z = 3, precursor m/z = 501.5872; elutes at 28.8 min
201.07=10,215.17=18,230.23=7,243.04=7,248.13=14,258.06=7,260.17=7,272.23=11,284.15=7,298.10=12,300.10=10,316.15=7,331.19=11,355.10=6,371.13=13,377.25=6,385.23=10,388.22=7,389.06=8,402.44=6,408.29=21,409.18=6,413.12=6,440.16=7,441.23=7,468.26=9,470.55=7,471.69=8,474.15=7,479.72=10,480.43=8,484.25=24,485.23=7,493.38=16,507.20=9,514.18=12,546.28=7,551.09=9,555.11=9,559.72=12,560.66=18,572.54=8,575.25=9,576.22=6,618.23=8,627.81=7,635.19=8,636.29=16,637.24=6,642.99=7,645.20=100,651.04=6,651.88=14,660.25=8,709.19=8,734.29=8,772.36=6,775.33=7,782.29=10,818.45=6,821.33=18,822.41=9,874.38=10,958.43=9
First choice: TIGLC[Carbamidomethyl]HSVQVC[Carbamidomethyl]TK
Posterior probability: 99%
Mods: carbamidomethylation on C5 and carbamidomethylation on C11
Formula: C62H107N19O20S2
Matched intensity: 40%
Backbone bonds with an ion: 10 of 12
Species: Bacillus subtilis
Ion assignments: b2 at 215.17; y2-H2O at 230.23; y2 at 248.13; b3 at 272.23; b4 or b7²⁺ at 385.23; y3 at 408.29; y3 iso1 at 409.18; y8²⁺ at 479.72; y4 at 507.20; y9²⁺ at 559.72; y5-NH3 at 618.23; y5 at 635.19; y11²⁺ at 645.20; y6 at 734.29; y7 at 821.33; y7 iso1 at 822.41; y8 at 958.43

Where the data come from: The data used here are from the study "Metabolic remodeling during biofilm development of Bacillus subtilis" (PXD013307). Material from Bacillus subtilis subsp. subtilis NCIB 3610 = ATCC 6051 = DSM 10 was analysed. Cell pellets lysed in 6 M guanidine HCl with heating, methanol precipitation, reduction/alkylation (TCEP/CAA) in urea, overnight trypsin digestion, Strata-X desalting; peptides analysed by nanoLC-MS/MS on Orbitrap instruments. The sample: strain: NCIB 3610; material: pellicle biofilm cells; time: 32 h. The enzyme used for digestion was trypsin. The technique used to fragment the peptides was HCD. Fragment masses are of low resolution, good to about 0.5 m/z.